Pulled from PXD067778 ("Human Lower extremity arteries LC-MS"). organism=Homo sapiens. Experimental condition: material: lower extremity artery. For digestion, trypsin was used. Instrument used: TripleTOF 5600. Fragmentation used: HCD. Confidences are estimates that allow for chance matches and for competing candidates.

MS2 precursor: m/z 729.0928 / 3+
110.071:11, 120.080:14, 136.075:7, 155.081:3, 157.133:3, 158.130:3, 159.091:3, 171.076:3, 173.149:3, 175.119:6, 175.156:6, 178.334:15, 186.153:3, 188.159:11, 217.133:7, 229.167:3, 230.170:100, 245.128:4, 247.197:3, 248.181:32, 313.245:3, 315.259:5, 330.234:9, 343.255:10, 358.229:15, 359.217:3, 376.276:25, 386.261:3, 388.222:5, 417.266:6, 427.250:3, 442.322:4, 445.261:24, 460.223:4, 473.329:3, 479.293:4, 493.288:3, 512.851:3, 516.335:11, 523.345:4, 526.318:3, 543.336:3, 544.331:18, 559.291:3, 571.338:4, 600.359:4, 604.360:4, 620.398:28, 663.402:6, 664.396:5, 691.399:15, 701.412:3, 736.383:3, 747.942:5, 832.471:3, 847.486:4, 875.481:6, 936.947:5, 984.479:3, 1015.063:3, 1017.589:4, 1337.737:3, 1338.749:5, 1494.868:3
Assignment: [TMT6plex]-QSVFPFESGK[TMT6plex]PFK[TMT6plex] (99%)
PTMs: a TMT 6/10/11-plex tag on the N-terminus, a TMT 6/10/11-plex tag on K10 and a TMT 6/10/11-plex tag on K13
Chemical formula: C96[13C]12H164N19[15N]3O25
Calculated monoisotopic mass: 2184.2552 Da
Share of listed intensity explained: 56%
Backbone bonds with an ion: 7 of 12
Measured neutral mass: 2184.257 Da
Order not shown by the fragments: P5-K10
Ions assigned:
imm(F) 120.08
whole tag 230.17
a1 330.23
b1 358.23
y1 376.28
a2 417.27
b2-H2O 427.25
b2 445.26
a3 516.34
y2 523.35
b3-H2O 526.32
b3 544.33
y3 620.40
a4 663.40
b4 691.40
y9^2 747.94
internal PFESGK[TMT6plex] 875.48
y9 1494.87